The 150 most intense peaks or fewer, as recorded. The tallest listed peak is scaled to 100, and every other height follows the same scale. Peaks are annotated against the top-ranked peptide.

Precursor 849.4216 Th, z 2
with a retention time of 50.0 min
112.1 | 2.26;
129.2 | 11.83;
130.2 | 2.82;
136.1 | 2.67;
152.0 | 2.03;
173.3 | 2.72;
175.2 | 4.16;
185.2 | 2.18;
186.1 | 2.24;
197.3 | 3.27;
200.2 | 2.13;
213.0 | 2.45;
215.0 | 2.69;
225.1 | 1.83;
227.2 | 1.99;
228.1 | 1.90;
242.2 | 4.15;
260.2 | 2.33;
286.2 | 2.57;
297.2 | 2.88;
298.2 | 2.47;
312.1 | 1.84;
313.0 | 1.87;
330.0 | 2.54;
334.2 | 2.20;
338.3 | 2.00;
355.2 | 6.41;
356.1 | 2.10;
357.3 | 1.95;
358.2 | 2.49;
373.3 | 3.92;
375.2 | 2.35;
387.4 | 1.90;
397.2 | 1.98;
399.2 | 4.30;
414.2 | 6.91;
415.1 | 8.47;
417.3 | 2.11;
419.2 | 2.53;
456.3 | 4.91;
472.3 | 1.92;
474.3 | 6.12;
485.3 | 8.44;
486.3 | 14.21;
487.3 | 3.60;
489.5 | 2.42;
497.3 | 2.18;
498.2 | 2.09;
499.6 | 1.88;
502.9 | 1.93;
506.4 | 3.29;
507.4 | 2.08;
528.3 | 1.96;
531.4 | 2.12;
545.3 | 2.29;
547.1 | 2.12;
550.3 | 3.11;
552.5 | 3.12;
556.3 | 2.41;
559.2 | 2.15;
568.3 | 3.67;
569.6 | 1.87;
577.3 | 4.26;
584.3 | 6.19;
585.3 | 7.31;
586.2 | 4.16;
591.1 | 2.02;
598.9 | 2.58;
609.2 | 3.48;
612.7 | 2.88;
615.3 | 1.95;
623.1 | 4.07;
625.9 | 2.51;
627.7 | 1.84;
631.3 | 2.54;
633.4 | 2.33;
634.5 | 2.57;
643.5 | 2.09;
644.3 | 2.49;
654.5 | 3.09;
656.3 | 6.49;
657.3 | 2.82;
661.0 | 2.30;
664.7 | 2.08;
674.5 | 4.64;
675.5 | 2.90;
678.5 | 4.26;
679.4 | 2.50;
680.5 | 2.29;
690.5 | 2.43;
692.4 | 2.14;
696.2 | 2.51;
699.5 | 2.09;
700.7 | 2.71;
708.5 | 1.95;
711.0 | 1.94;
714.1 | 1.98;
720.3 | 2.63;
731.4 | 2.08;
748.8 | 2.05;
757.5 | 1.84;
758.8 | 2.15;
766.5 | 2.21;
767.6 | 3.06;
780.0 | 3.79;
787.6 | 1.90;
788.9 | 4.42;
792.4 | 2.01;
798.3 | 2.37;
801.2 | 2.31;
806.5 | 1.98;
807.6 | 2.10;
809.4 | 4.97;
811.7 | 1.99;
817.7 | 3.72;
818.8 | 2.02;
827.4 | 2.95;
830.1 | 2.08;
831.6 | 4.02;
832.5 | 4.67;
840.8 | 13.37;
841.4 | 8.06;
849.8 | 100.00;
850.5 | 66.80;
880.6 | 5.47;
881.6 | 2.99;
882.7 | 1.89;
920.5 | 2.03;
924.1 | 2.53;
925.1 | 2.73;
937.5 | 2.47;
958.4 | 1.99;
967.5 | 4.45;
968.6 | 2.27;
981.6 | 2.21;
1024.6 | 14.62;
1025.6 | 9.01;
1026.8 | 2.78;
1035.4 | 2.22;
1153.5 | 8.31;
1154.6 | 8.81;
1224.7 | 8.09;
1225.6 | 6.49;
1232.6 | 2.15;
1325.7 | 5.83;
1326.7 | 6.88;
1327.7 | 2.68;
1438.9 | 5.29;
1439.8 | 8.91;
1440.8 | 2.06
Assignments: 175.2 is y1, 419.2 is y3, 506.4 is y4, 678.5 is y6, 809.4 is y7, 880.6 is y8, 967.5 is y9, 1024.6 is y10, 1153.5 is y11, 1224.7 is y12, 1325.7 is y13, 1438.9 is y14, 260.2 is b2, 373.3 is b3, 474.3 is b4, 545.3 is b5, 674.5 is b6, 731.4 is b7, 242.2 is b2-H2O, 355.2 is b3-H2O, 456.3 is b4-H2O, 840.8 is p-H2O++, 356.1 is b3-H2O isotope, 881.6 is y8 isotope, 968.6 is y9 isotope, 1025.6 is y10 isotope, 1225.6 is y12 isotope
Best hit: KMLTAEGSAMTASMLR, high
Mods: none; Molecular formula: C69H124N20O23S3; Calculated mass: 1696.8310 Da; Mass error: -1.4 ppm; Intensity explained: 21%; Bonds covered: 12 of 15; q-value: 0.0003; Neutral mass: 1696.829 Da; Residues whose order the peaks leave open: K1-M2, T11-A12, M14-L15

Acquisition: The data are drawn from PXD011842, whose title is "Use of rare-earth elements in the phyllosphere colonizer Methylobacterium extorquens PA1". Source species: Methylorubrum extorquens PA1. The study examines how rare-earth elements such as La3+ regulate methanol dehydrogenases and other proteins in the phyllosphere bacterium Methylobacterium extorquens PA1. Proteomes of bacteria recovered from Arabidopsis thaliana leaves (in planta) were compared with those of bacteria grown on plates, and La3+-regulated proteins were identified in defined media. The protease here was trypsin. MS/MS on Orbitrap Fusion, fragmentation by HCD. MS2 resolution: low (0.5 m/z tolerance).